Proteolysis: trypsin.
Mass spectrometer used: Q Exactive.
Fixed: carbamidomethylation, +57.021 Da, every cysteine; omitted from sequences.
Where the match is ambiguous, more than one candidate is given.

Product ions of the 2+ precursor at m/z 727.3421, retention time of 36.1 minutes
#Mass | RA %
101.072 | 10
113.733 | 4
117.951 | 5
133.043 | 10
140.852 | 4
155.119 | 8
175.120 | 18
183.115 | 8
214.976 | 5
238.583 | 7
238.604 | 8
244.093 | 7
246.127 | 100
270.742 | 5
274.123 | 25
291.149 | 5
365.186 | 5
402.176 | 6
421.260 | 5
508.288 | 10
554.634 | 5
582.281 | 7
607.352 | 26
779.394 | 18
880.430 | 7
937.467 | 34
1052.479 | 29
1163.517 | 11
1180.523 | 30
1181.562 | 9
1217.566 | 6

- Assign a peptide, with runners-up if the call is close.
  CLQDGTGDVSFVR, high

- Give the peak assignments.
  101.072 = imm. Q, 133.043 = a1, 175.120 = y1, 244.093 = int QD, 246.127 = a2, 274.123 = b2, 402.176 = b3, 421.260 = y3, 508.288 = y4, 582.281 = y11-NH3 2+, 607.352 = y5, 779.394 = y7, 937.467 = y9, 1163.517 = y11-NH3

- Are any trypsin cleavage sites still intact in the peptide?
  No site was missed.

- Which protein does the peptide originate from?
  Inhibitor of carbonic anhydrase (Inhca, A0ABK0LXQ3), residues 321 to 333 (shared; other genes: 1).

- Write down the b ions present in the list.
  b2 and b3.

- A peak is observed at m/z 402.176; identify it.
  What appears at m/z 402.176 is b3, namely the first 3 residues (CLQ), charge 1+.